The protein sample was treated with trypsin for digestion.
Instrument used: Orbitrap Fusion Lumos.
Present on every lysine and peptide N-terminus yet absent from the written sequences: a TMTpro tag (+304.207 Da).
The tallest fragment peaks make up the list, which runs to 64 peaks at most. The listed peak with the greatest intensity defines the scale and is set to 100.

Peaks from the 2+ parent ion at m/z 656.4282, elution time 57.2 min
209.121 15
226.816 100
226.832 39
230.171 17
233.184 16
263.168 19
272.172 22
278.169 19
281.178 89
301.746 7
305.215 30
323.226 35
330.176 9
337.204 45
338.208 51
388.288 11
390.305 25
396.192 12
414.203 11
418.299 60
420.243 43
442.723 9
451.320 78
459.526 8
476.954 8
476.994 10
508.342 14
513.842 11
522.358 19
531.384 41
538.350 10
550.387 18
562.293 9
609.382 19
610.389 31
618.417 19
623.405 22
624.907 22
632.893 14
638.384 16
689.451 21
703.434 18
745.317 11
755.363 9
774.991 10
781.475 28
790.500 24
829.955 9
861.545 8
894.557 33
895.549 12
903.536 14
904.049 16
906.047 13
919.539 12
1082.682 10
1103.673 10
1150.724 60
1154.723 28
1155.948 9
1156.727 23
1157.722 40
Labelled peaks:
intact tag	305.215
a1	390.305
b1	418.299
y1	451.320
y2	522.358
b2	531.384
b3	618.417
y3	623.405
b4	689.451
y5	781.475
b5	790.500
b6	861.545
y6	894.557
Best candidate: IISATAK (confidence 0.99)
Molecular formula: C47[13C]14H108N10[15N]4O16
Calculated monoisotopic mass: 1310.8419 Da
Precursor error: -0.0 ppm
Explained intensity: 28%
Order not fixed by the main ion series: none